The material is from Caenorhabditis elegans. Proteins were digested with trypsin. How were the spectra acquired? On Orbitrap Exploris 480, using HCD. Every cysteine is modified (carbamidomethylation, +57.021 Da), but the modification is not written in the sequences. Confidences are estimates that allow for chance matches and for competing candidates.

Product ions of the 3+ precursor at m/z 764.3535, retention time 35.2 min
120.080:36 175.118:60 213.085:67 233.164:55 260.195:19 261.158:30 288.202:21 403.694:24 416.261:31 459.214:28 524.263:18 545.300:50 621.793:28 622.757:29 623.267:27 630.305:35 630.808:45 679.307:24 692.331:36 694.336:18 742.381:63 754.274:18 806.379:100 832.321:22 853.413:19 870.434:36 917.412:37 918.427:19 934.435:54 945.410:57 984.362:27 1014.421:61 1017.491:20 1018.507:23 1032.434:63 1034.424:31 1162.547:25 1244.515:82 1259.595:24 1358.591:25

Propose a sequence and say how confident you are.
IFCCHGGLSPDLQNM(ox)EQIR
Conf.: 99%

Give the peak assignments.
immonium F	120.080
y1	175.118
PD internal	213.085
a2	233.164
b2	261.158
y2	288.202
y6^2	403.694
y3	416.261
y7-NH3^2	459.214
y8^2	524.263
y4	545.300
y10-NH3^2	621.793
b11^2	622.757
y10^2	630.305
y10^2 M+1	630.808
b12^2	679.307
y5	692.331
y6-CH4SO	742.381
y6	806.379
b7	832.321
y7-CH4SO	870.434
y7-NH3	917.412
y7	934.435
b8	945.410
b9-H2O	1014.421
b9	1032.434
y9	1162.547
b11	1244.515
y10	1259.595